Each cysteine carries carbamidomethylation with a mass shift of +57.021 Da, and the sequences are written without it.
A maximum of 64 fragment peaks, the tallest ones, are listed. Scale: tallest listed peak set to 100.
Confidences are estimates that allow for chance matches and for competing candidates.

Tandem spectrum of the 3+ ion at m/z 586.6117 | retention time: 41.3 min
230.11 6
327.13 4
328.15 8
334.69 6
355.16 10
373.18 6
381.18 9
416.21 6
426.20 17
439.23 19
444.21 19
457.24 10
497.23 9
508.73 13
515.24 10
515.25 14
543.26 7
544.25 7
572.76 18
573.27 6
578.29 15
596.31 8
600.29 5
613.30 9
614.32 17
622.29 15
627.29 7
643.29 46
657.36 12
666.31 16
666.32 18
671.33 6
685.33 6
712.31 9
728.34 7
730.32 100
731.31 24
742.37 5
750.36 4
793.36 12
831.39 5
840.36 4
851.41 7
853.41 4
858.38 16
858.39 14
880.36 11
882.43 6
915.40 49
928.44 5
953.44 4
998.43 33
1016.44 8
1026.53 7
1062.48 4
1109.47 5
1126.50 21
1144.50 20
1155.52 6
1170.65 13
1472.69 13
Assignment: ADVSAAVGATGQSGM[Oxidation]TYR
Assignment confidence: 99%
Calculated monoisotopic mass: 1756.8050 Da | Error: +4.7 ppm | Share of listed intensity explained: 69% | Bond coverage: 12 of 17 | Neutral mass: 1756.813 Da | Peptide ends: one end was not made by the enzyme
Interpreted peaks: internal SAA (230.11); b4-18 (355.16); b4 (373.18); b5-18 (426.20); y3 (439.23); b5 (444.21); b6-18 (497.23); y9^2 (508.73); b6 (515.24); y10^2 (544.25); y11^2 (572.76); b7-18 (596.31); y12-18^2 (613.30); b7 (614.32); y12^2 (622.29); y5 (643.29); y6-64 (666.32); b8 (671.33); y6-18 (712.31); y15-17^2 (728.34); y6 (730.32); b9 (742.37); y7-18 (840.36); y7 (858.38); b11-18 (882.43); y8 (915.40); y9-18 (998.43); y9 (1016.44); y11-18 (1126.50); y11 (1144.50); b14-17 (1155.52); y15 (1472.69)

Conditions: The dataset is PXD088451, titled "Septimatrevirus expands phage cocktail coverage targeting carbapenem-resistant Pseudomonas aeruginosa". Protease: trypsin. Note that the instrument was timsTOF HT.